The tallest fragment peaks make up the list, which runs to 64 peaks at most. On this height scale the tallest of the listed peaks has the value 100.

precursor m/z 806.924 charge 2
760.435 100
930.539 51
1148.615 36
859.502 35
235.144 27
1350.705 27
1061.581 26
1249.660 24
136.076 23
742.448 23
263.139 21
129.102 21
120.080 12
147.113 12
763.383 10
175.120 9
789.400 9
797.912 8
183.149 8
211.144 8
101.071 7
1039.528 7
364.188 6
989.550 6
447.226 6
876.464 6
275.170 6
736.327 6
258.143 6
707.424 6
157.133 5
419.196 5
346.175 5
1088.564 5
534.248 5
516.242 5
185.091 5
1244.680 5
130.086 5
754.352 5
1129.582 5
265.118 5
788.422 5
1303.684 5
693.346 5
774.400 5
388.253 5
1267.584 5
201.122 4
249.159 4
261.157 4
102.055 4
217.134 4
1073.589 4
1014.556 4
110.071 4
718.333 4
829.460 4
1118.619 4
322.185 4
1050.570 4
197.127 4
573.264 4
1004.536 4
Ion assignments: {"102.055": "Imm-E", "120.080": "Imm-F", "136.076": "Imm-Y", "175.120": "y1", "197.127": "internal-VP", "235.144": "a2", "261.157": "internal-LF", "263.139": "b2", "265.118": "internal-YT", "322.185": "y2", "346.175": "b3-H2O", "364.188": "b3", "447.226": "b4-H2O", "534.248": "b5-H2O", "736.327": "b7-H2O", "754.352": "b7", "760.435": "y6", "797.912": "parent-H2O 2+", "859.502": "y7", "930.539": "y8", "1061.581": "y9", "1148.615": "y10", "1249.660": "y11", "1350.705": "y12"}
First choice: VYTTSMAVPEVLFR, very high
Mods: none
Calculated mass: 1611.8331 Da
Share of listed intensity explained: 64%
Bonds covered: 9 of 13
Measured neutral mass: 1611.833 Da
Stretches of unproven order: V1-Y2, P9-L12

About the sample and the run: The protease used was trypsin. Mass spectrometer Orbitrap Exploris 480, fragmentation HCD.